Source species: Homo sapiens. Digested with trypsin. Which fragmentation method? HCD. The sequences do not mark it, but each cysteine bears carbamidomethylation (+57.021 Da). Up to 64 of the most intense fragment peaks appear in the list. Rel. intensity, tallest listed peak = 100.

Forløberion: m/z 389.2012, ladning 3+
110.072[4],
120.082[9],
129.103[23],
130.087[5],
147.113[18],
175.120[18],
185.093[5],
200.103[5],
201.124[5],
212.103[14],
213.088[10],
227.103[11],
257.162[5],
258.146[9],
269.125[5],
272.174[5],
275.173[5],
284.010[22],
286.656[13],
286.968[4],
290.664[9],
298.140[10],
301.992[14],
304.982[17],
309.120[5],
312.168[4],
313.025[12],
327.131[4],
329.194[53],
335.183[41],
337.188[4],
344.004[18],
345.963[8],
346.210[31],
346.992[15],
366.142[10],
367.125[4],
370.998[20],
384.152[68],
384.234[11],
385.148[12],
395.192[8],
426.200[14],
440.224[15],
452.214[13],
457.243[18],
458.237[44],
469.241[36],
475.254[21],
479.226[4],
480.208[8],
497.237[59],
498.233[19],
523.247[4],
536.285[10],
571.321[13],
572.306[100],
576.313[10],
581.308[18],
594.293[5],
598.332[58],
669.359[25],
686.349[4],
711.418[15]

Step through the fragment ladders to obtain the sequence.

Precursor neutral mass is 1164.582 Da (m/z 389.2012, charge state 3+).

In the y series, reading runs from the C-terminus and begins at water plus a proton (19.018):
y1 147.113: +128.095 = K
y2 275.173: +128.060 = Q
y3 346.210: +71.037 = A
y4 475.254: +129.044 = E
y5 572.306: +97.052 = P
y6 669.359: +97.053 = P
Intact peptide (MH+) less the final y ion: 496.23 = an unresolved gap

b ladder, read from the N-terminal end, beginning with a proton (1.007):
b2 213.088: +212.081 = perhaps D + P (order unknown)
b3 327.131: +114.043 = N
b4 384.152: +57.021 = G
b5 497.237: +113.085 = L/I
b6 594.293: +97.056 = P

That gives [gap 212.081]NGLPPEAQK; these steps do not settle the rest. Any L could be I.

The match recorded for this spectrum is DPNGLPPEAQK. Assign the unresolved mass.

212.081: DP, 212.080 by calculation
Whole peptide: calculated 1164.578 Da, measured 1164.582.

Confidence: near certain, 99%
Peaks accounted for: y1 +K 147.11; y2 +Q 275.17; y3 +A 346.21; y4 +E 475.25; y5 +P 572.31; y5^2 286.66; y6 +P 669.36; y6^2 335.18; b2 +DP 213.09; b3 +N 327.13; b4 +G 384.15; b5 +L 497.24; b6 +P 594.29; y1-H2O 129.10; y1-NH3 130.09; y2-H2O 257.16; y2-NH3 258.15; y4-H2O 457.24; b3-H2O 309.12; b4-H2O 366.14; b4-NH3 367.13; b5-H2O 479.23; b5-NH3 480.21; a2 185.09; a5 469.24; internal AQ 200.10; internal PN 212.10; internal PE 227.10; internal PNG 269.13; internal PEA 298.14; internal PPEA 395.19; internal PEAQ 426.20; internal PNGLPP 576.31